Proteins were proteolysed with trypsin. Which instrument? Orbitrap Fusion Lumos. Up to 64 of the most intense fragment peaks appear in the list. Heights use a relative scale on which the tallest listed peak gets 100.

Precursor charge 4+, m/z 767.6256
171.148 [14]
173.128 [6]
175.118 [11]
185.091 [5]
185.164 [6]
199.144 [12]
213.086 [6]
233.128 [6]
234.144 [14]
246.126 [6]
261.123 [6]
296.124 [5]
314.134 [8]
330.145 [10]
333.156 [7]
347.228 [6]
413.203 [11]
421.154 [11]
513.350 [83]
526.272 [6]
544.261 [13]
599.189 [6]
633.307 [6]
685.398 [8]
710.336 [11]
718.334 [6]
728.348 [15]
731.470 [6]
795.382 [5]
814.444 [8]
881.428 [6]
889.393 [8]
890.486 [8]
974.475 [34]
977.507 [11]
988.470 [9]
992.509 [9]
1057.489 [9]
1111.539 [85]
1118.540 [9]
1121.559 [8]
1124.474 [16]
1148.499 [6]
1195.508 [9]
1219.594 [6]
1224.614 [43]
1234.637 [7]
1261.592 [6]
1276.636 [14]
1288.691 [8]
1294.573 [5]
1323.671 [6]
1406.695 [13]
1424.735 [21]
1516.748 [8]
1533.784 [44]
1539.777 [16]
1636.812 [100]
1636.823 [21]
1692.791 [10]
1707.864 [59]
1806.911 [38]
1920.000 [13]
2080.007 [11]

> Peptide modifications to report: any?
Yes, it has carbamidomethylation on C10 and carbamidomethylation on C20.

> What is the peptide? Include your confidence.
{"VVETDPSPYC(cam)IVAPDTVIHC(cam)EGDPIKR": "99%"}

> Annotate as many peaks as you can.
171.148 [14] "a(2)"
173.128 [6] "?"
175.118 [11] "y(1)"
185.091 [5] "internal PS"
185.164 [6] "?"
199.144 [12] "b(2)"
213.086 [6] "internal DP"
233.128 [6] "internal PY-CO"
234.144 [14] "?"
246.126 [6] "?"
261.123 [6] "internal PY"
296.124 [5] "internal TDP-H2O"
314.134 [8] "internal TDP"
330.145 [10] "?"
333.156 [7] "?"
347.228 [6] "?"
413.203 [11] "internal PDTV"
421.154 [11] "internal PYC(cam)"
513.350 [83] "y(4)"
526.272 [6] "?"
544.261 [13] "b(5)"
599.189 [6] "?"
633.307 [6] "internal PYC(cam)IV"
685.398 [8] "y(6)"
710.336 [11] "b(7)-H2O"
718.334 [6] "?"
728.348 [15] "b(7)"
731.470 [6] "?"
795.382 [5] "?"
814.444 [8] "y(7)"
881.428 [6] "?"
889.393 [8] "?"
890.486 [8] "?"
974.475 [34] "y(8)"
977.507 [11] "?"
988.470 [9] "b(9)"
992.509 [9] "?"
1057.489 [9] "?"
1111.539 [85] "y(9)"
1118.540 [9] "b(20)-H2O²⁺"
1121.559 [8] "?"
1124.474 [16] "?"
1148.499 [6] "b(10)"
1195.508 [9] "?"
1219.594 [6] "?"
1224.614 [43] "y(10)"
1234.637 [7] "?"
1261.592 [6] "b(11)"
1276.636 [14] "?"
1288.691 [8] "?"
1294.573 [5] "?"
1323.671 [6] "y(11)"
1406.695 [13] "y(12)-H2O"
1424.735 [21] "y(12)"
1516.748 [8] "?"
1533.784 [44] "?"
1539.777 [16] "y(13)"
1636.812 [100] "y(14)"
1636.823 [21] "?"
1692.791 [10] "?"
1707.864 [59] "y(15)"
1806.911 [38] "y(16)"
1920.000 [13] "y(17)"
2080.007 [11] "y(18)"

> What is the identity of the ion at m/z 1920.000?
The annotation at m/z 1920.000 is y(17), which stands for the last 17 residues (IVAPDTVIHCEGDPIKR), charge 1+.

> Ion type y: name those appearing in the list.
y1, y4, y6, y7, y8, y9, y10, y11, y12, y13, y14, y15, y16, y17 and y18.

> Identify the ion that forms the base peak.
The peak at m/z 1636.812 is assigned to y(14), which represents the last 14 residues (PDTVIHCEGDPIKR), charge 1+.